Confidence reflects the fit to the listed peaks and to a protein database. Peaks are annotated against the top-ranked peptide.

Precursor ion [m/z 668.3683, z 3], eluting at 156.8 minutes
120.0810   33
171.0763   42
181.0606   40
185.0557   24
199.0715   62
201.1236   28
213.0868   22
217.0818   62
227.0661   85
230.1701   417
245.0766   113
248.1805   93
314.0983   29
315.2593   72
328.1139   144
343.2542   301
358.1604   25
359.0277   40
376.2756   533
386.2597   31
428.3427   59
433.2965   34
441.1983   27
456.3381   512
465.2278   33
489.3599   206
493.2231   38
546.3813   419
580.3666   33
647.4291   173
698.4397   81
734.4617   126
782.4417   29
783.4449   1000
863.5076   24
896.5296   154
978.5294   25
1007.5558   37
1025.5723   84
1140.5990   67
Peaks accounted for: int ES-H2O (199.07) | int PD (213.09) | int ES (217.08) | int ED-H2O (227.07) | intact tag (230.17) | int ED (245.08) | a1 (315.26) | int PDD (328.11) | b1 (343.25) | int DIE (358.16) | y1 (376.28) | a2 (428.34) | int LPDD (441.20) | b2 (456.34) | y2 (489.36) | y3 (546.38) | y4 (647.43) | y5 (734.46) | b5 (783.44) | y6 (863.51) | b6 (896.53) | y7 (978.53) | b7-H2O (1007.56) | b7 (1025.57) | b8 (1140.60)
Shortlist: {"(+229.16)-LLPDDIEDESTGLK(+229.16)": "99%"}
Mods: a TMT 6/10/11-plex tag on the N-terminus and a TMT 6/10/11-plex tag on K14 | Molecular formula: C82[13C]8H149N17[15N]2O31 | Precursor error: -2.3 ppm | Share of listed intensity explained: 89% | Bonds covered: 11 of 13 | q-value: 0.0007 | Taxon: Homo sapiens | Measured neutral mass: 2002.083 Da | Residues whose order the peaks leave open: P3-D5

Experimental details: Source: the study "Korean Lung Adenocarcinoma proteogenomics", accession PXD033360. Derived from Homo sapiens. Conditions of this sample: material: lung tissue; clinical group: never-smoker lung adenocarcinoma without EGFR or ALK alteration; extract: tryptic peptides, high-pH reversed-phase fraction, global proteome; fraction: 5. The protease here was trypsin. Setup: Q Exactive, HCD.